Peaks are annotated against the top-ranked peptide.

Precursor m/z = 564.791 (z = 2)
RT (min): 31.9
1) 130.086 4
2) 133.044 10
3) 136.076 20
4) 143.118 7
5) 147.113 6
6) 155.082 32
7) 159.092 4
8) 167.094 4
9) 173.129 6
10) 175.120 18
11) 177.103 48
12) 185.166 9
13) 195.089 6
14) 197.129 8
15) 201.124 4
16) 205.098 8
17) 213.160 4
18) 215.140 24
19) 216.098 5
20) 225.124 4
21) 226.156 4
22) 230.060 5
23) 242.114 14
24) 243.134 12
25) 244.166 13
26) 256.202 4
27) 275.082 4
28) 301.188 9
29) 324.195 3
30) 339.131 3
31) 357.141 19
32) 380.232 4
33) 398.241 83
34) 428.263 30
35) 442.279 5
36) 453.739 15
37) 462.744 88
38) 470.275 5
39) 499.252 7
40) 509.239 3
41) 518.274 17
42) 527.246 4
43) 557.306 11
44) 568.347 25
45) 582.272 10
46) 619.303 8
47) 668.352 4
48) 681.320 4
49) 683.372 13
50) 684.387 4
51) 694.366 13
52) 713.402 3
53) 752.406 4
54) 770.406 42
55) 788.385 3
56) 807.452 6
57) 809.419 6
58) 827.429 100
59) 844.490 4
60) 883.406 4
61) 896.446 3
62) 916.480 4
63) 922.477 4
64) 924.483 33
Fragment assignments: y1 147.113, y2 244.166, y3 301.188, y4 398.241, y6 568.347, y7 683.372, y8 770.406, y9 827.429, y10 924.483, y10 2+ 462.744, b2 205.098, y1-NH3 130.086, y2-H2O 226.156, y4-H2O 380.232, y9-H2O 809.419, y10-H2O 2+ 453.739, a2 177.103, int. PG 155.082, int. PGS 242.114, int. PGSD 357.141, int. PGSDGL 527.246
Peptide call: GFPGSDGLPGPK (prob. 0.99)
Modified residues: none; Explained intensity: 64%; Taxon: Mus musculus

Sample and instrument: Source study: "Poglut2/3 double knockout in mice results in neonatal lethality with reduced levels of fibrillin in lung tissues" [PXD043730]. Derived from Mus musculus. Digest: trypsin. The fragmentation method was HCD, and the measurements were made on Q Exactive.